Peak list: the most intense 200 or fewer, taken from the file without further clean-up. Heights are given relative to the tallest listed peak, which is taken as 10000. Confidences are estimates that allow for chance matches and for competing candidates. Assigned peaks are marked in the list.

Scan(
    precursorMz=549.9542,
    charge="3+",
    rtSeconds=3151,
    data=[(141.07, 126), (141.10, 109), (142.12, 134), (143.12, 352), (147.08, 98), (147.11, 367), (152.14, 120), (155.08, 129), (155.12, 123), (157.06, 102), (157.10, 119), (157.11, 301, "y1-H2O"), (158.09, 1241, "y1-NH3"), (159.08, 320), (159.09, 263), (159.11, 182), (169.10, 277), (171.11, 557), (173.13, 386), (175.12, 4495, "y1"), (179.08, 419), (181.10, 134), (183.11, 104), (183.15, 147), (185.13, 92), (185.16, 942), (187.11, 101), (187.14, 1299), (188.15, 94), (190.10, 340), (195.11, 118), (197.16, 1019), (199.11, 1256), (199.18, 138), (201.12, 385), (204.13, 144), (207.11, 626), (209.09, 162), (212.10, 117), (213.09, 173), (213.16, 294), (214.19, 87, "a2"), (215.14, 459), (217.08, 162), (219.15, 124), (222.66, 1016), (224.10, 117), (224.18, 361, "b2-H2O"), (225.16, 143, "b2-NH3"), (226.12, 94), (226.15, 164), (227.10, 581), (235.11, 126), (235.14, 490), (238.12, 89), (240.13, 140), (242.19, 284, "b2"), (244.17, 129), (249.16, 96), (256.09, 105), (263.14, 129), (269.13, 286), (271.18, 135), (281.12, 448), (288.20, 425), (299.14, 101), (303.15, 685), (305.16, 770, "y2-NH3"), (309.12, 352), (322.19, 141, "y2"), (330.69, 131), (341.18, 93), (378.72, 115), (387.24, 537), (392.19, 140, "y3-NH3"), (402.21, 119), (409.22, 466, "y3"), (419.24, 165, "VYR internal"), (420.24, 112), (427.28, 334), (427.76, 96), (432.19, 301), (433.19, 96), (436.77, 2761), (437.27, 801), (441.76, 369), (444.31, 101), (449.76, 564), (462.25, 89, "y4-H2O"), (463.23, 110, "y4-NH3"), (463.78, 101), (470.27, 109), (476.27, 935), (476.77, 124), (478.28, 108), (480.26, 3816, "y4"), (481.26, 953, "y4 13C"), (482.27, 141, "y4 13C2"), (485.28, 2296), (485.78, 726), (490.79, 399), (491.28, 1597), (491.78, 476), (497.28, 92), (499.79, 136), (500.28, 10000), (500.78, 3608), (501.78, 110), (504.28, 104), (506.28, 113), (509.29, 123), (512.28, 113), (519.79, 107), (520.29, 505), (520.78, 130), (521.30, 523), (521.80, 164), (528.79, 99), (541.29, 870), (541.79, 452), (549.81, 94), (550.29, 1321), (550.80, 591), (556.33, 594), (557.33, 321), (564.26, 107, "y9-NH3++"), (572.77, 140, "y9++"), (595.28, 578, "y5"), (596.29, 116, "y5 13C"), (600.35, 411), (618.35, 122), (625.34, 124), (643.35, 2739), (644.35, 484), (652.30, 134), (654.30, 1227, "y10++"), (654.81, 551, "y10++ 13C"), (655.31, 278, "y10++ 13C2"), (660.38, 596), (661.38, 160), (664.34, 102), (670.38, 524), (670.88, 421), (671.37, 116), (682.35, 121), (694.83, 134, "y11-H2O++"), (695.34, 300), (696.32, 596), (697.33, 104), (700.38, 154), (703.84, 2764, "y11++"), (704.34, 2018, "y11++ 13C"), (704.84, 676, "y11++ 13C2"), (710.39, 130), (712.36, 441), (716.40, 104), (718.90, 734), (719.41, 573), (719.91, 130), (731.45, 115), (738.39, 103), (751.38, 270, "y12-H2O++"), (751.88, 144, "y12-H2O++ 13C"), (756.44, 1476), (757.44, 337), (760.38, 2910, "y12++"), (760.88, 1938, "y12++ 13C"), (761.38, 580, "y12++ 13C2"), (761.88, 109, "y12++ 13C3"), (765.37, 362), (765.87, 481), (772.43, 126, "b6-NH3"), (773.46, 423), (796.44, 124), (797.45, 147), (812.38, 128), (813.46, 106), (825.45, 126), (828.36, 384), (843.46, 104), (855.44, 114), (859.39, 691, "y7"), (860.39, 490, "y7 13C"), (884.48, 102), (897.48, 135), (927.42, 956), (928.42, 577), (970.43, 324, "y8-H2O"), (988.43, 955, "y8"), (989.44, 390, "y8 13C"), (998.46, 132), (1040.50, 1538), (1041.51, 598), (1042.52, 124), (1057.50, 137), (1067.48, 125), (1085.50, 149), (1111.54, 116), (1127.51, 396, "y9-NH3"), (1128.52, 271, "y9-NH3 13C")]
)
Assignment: KLVYREYTDASFR, probability 99%
Elemental formula: C75H114N20O22; Explained intensity: 31%; Bonds covered: 11 of 12; Observed mass: 1646.841 Da; Residues whose order the peaks leave open: Y7-T8

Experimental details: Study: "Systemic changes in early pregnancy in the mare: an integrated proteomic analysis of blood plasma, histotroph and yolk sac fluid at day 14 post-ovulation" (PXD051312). The sample was prepared from Equus caballus. The study examines systemic proteome changes in early equine pregnancy by comparing blood plasma from pregnant and non-pregnant Thoroughbred mares at day 14 after ovulation. Plasma results were aligned with proteomes of uterine fluid (histotroph) and conceptus yolk sac fluid from 14-day pregnant mares. Proteolytic enzyme: trypsin. How were the ions fragmented? By HCD.